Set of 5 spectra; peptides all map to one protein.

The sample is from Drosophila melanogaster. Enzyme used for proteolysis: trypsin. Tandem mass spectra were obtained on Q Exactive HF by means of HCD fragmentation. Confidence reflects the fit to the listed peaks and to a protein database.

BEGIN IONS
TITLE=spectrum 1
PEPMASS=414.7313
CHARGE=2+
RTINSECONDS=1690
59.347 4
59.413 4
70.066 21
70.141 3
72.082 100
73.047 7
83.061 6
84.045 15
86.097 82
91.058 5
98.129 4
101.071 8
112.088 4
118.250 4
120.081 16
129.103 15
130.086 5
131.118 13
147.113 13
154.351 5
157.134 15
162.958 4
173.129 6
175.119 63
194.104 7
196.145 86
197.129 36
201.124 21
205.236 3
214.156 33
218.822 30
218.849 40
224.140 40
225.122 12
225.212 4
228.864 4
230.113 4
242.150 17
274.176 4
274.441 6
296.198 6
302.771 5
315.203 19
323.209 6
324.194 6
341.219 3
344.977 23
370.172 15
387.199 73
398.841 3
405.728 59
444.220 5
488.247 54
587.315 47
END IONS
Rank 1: QLVTPDR
How sure: strong, 90%
Annotated peaks: Imm-P at 70.066; Imm-V at 72.082; Imm-Q-NH3 at 84.045; Imm-L/I at 86.097; a1 at 101.071; Imm-R-NH3 at 112.088; internal VT-CO at 173.129; y1 at 175.119; internal VT at 201.124; a2 at 214.156; b2-H2O at 224.140; b2-NH3 at 225.122; b2 at 242.150; b3-H2O at 323.209; b3-NH3 at 324.194; b3 at 341.219; y3-NH3 at 370.172; y3 at 387.199; parent-H2O²⁺ at 405.728; y4 at 488.247; y5 at 587.315

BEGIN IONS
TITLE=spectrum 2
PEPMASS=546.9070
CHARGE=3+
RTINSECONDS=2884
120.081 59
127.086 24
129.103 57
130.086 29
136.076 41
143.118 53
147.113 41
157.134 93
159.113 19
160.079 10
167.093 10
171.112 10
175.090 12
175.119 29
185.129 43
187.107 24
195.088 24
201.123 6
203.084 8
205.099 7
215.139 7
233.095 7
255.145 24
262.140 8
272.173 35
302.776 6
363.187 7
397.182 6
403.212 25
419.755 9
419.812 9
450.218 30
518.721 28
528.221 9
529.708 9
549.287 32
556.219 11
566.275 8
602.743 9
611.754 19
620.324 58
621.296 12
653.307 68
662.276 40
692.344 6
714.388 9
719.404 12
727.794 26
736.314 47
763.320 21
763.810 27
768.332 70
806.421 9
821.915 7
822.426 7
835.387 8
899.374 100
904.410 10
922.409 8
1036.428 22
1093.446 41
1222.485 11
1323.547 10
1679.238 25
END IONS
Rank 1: IAMTEGHMDSYMPR
How sure: very strong, 99%
Annotated peaks: Imm-Y at 136.076; a2 at 157.134; internal GH-CO at 167.093; internal AM-CO at 175.090; y1 at 175.119; b2 at 185.129; internal GH at 195.088; internal AM at 203.084; internal MT-CO at 205.099; internal MT at 233.095; y2-NH3 at 255.145; y2 at 272.173; y3 at 403.212; y8²⁺ at 518.721; b10-H2O²⁺ at 528.221; y4 at 566.275; y10-H2O²⁺ at 602.743; y10²⁺ at 611.754; y5 at 653.307; y11²⁺ at 662.276; y12²⁺ at 727.794; y13²⁺ at 763.320; y6 at 768.332; y7 at 899.374; y8 at 1036.428; y9 at 1093.446; y10 at 1222.485; y11 at 1323.547

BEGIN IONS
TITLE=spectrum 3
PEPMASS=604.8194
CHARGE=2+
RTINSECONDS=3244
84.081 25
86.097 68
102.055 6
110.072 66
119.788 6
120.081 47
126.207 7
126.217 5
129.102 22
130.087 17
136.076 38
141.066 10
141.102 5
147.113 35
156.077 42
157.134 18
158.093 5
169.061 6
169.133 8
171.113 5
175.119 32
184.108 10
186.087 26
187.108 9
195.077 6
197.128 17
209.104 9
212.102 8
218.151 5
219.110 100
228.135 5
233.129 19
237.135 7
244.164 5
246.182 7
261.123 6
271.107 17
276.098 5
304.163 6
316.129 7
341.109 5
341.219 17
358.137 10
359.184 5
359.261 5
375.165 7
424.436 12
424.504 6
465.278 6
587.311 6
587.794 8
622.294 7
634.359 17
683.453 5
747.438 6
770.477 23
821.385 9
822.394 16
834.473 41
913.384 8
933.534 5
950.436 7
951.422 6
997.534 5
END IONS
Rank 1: NPYSLM[+15.9949]QLVK
How sure: very strong, 99%
Annotated peaks: Imm-K-NH3 at 84.081; Imm-L/I at 86.097; y1-H2O at 129.102; y1-NH3 at 130.087; Imm-Y at 136.076; y1 at 147.113; a2 at 184.108; b2-NH3 at 195.077; b2 at 212.102; y2 at 246.182; internal QLV at 341.219; b3-NH3 at 358.137; y3 at 359.261; b3 at 375.165; y5 at 634.359; y6 at 747.438; y7-CH4SO at 770.477; y7 at 834.473; y8-CH4SO at 933.534; y8 at 997.534

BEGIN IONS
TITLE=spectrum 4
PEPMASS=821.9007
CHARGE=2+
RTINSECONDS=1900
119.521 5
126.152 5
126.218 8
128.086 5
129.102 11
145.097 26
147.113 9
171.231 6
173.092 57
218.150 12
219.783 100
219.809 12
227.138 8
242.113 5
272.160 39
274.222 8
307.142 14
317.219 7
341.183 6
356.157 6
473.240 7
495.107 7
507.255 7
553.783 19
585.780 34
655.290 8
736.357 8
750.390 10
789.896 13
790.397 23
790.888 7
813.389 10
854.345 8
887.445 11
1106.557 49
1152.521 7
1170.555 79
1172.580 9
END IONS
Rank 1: TAVSNPGEHSAM[+15.9949]QVAK
How sure: very strong, 99%
Annotated peaks: y1-H2O at 129.102; a2 at 145.097; y1 at 147.113; b2 at 173.092; y2 at 218.150; b3 at 272.160; y3 at 317.219; b4-H2O at 341.183; internal SNPG at 356.157; b5 at 473.240; y11-CH4SO²⁺ at 553.783; y11²⁺ at 585.780; b13-NH3²⁺ at 655.290; y7 at 750.390; parent-CH4SO²⁺ at 789.896; parent-CH4SO²⁺ 13C at 790.397; parent-NH3²⁺ at 813.389; y8 at 887.445; y11-CH4SO at 1106.557; y11 at 1170.555

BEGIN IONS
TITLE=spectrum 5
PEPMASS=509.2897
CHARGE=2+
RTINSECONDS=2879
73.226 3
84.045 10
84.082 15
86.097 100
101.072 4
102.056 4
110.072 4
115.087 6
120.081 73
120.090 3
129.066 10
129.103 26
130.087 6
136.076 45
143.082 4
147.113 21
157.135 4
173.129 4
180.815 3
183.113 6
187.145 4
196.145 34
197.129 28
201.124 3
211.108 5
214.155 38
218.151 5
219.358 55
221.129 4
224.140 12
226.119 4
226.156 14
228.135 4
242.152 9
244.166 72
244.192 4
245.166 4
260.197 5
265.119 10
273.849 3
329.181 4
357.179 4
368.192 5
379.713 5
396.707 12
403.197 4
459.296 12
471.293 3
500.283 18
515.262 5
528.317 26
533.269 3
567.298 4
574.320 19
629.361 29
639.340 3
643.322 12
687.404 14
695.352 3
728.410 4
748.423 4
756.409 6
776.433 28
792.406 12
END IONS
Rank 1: QIFTGGGLPK
How sure: very strong, 99%
Annotated peaks: Imm-Q-NH3 at 84.045; Imm-K-NH3 at 84.082; Imm-L/I at 86.097; a1 at 101.072; Imm-F at 120.081; y1-H2O at 129.103; y1-NH3 at 130.087; y1 at 147.113; a2 at 214.155; b2-H2O at 224.140; y2-H2O at 226.156; internal GGL at 228.135; b2 at 242.152; y2 at 244.166; y8-H2O²⁺ at 379.713; y5 at 471.293; parent-H2O²⁺ at 500.283; y6 at 528.317; y7 at 629.361; b7-H2O at 643.322; b8-H2O at 756.409; y8 at 776.433

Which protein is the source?
Small ribosomal subunit protein mS29 (mRpS29, Q9W253).

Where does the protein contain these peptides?
TAVSNPGEHSAMQVAK (44-59), QIFTGGGLPK (70-79), QLVTPDR (277-283), IAMTEGHMDSYMPR (310-323), NPYSLMQLVK (381-390).

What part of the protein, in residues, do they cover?
57 of its 392 residues (15%).